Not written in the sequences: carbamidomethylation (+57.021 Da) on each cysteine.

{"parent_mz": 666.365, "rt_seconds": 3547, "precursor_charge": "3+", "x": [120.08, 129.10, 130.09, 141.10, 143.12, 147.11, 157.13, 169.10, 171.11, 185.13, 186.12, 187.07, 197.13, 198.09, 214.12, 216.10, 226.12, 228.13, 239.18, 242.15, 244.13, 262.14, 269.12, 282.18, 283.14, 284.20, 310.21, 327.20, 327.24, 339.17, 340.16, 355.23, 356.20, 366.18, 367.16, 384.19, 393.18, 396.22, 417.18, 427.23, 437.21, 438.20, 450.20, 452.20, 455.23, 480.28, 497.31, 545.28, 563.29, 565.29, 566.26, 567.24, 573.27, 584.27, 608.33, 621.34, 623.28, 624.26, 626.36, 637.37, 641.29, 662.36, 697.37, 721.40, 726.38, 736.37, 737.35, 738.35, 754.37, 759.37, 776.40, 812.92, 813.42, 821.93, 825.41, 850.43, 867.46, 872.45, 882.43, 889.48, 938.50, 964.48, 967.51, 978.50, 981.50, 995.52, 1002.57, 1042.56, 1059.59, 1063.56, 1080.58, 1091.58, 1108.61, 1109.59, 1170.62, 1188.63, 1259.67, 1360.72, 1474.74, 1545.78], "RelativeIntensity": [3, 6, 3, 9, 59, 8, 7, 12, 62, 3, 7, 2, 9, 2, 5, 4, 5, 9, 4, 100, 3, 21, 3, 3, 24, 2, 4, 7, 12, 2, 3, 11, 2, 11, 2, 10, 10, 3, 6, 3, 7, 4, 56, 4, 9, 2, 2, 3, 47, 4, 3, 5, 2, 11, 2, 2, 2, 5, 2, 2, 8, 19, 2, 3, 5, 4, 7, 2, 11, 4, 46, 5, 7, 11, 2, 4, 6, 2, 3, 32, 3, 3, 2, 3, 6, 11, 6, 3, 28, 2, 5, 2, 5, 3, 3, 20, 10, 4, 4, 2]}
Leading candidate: GIALPANTAEGLLNVIGMDK (very strong, 99%)
Modifications: none
Chemical formula: C87H149N23O28S
Share of listed intensity explained: 81%
Backbone bonds with an ion: 17 of 19
Source protein: Adenosine deaminase (ADA, P00813)
Protein positions: 35-54
Species: Homo sapiens
Measured neutral mass: 1996.073 Da
Fragment ions:
  147.11 y1
  262.14 y2
  393.18 y3
  450.20 y4
  563.29 y5
  662.36 y6
  776.40 y7
  889.48 y8
  1002.57 y9
  1059.59 y10
  1188.63 y11
  1259.67 y12
  1360.72 y13
  1545.78 y15
  821.93 y16^2+
  171.11 b2
  242.15 b3
  355.23 b4
  637.37 b7
  938.50 b10
  995.52 b11
  1108.61 b12
  129.10 y1-H2O
  130.09 y1-NH3
  244.13 y2-H2O
  545.28 y5-H2O
  759.37 y7-NH3
  872.45 y8-NH3
  1042.56 y10-NH3
  1170.62 y11-H2O
  812.92 y16-H2O^2+
  813.42 y16-NH3^2+
  978.50 b11-NH3
  1091.58 b12-NH3
  143.12 a2
  327.24 a4
  141.10 int. PA-CO
  157.13 int. IA-CO
  169.10 int. PA
  185.13 int. IA
  186.12 int. NV-CO
  187.07 int. EG
  198.09 int. NT-H2O
  214.12 int. NV
  216.10 int. NT
  228.13 int. LN
  282.18 int. ALP
  283.14 int. PAN
  284.20 int. GLL
  327.20 int. LNV
  384.19 int. PANT
  396.22 int. LPAN
  417.18 int. IGMD
  455.23 int. PANTA
  584.27 int. PANTAE

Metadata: In terms of species, the sample is from Homo sapiens. Peptides were produced with trypsin as the protease. Note that fragmentation was by HCD.